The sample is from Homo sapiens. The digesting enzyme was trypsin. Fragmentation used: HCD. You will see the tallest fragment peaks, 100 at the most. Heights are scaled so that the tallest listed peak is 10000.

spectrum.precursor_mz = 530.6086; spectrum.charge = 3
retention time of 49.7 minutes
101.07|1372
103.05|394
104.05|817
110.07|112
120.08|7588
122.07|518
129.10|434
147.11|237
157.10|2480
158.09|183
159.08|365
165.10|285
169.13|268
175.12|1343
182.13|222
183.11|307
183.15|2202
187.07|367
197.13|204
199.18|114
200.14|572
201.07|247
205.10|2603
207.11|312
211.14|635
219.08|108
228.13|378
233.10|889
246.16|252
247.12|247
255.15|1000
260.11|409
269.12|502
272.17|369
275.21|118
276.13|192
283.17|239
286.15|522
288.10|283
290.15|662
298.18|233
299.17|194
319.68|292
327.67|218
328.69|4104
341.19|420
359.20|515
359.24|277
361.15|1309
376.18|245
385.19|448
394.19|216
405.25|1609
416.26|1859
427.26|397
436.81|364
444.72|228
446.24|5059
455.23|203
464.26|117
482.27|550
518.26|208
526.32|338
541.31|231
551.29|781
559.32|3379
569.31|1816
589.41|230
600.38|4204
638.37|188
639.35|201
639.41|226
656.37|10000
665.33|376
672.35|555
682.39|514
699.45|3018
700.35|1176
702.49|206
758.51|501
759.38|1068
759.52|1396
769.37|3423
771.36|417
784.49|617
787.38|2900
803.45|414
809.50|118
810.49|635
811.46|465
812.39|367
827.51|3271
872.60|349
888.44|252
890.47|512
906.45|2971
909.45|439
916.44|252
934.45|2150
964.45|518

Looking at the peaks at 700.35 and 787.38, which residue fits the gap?
They sit 87.03 apart, and that matches serine (S) (residue mass 87.03).

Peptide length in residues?
Length: 14 residues.

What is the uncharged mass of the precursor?
Take the m/z, subtract 1.00728, multiply what remains by 3, and you get 1588.804 Da.

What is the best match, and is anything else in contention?
ERPVSMSFPLSSPR
Conf.: 0.99

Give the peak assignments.
M immonium 104.05 | F immonium 120.08 | y1-NH3 158.09 | internal PV-CO 169.13 | y1 175.12 | internal PL-CO 183.15 | internal PV 197.13 | internal SM-H2O 201.07 | internal PL 211.14 | internal SM 219.08 | y2-NH3 255.15 | b2-NH3 269.12 | y2 272.17 | b2 286.15 | internal PLS 298.18 | y6-H2O²⁺ 319.68 | y6²⁺ 328.69 | y3-H2O 341.19 | y3 359.20 | b7-H2O²⁺ 385.19 | b7²⁺ 394.19 | y4 446.24 | b4-H2O 464.26 | b4 482.27 | y5-H2O 541.31 | b5-H2O 551.29 | y5 559.32 | b5 569.31 | y6-H2O 638.37 | y6-NH3 639.35 | y6 656.37 | a6 672.35 | b6 700.35 | a7 759.38 | b7-H2O 769.37 | b7 787.38 | y7 803.45 | y8 890.47 | a8 906.45 | b8-H2O 916.44 | b8 934.45
Probably co-isolated: TMQVALGLAR (2+, m/z 530.30): b2 233.10 | y2 246.16 | y3 359.24 | b3 361.15 | y4 416.26 | y6 600.38 | y7 699.45 | y8 827.51